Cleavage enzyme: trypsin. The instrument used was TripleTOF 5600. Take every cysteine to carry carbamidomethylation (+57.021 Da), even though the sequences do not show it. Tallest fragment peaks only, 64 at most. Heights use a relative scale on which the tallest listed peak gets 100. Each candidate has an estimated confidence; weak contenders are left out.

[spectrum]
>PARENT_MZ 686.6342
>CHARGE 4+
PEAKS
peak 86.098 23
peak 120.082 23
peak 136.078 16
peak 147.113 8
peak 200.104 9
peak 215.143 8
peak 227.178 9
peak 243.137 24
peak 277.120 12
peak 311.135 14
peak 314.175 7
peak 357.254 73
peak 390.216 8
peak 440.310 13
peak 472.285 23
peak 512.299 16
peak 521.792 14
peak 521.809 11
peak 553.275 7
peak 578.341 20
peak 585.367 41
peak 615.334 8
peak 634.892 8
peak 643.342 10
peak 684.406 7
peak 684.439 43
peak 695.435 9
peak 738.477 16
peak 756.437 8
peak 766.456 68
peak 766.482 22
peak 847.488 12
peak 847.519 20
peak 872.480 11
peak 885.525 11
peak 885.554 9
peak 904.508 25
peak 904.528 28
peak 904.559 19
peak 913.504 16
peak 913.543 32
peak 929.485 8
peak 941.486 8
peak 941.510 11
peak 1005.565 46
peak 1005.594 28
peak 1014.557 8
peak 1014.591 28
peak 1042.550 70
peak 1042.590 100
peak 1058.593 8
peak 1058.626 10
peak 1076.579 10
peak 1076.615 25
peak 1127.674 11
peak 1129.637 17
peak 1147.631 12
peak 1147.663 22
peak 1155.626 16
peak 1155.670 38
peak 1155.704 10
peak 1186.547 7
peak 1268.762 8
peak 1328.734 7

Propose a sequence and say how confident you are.
GIIRPGTAFELLEAQAATGYVIDPIK - 0.99

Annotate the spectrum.
147.113 -> y1, 357.254 -> y3, 472.285 -> y4, 585.367 -> y5, 684.439 -> y6, 847.488 -> y7, 904.508 -> y8, 1005.565 -> y9, 1076.615 -> y10, 1147.631 -> y11, 440.310 -> b4, 695.435 -> b7, 766.456 -> b8, 913.543 -> b9, 1042.550 -> b10, 521.792 -> b10^2+, 1155.670 -> b11, 578.341 -> b11^2+, 1268.762 -> b12, 1058.593 -> y10-18, 1129.637 -> y11-18, 1328.734 -> y13-18, 1127.674 -> a11, 200.104 -> AQ internal, 215.143 -> EL-28 internal, 227.178 -> II internal, 243.137 -> EL internal, 277.120 -> FE internal, 314.175 -> LEA internal, 86.098 -> immonium L/I, 120.082 -> immonium F, 136.078 -> immonium Y

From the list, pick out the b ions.
b4, b7, b8, b9, b10, b11 and b12.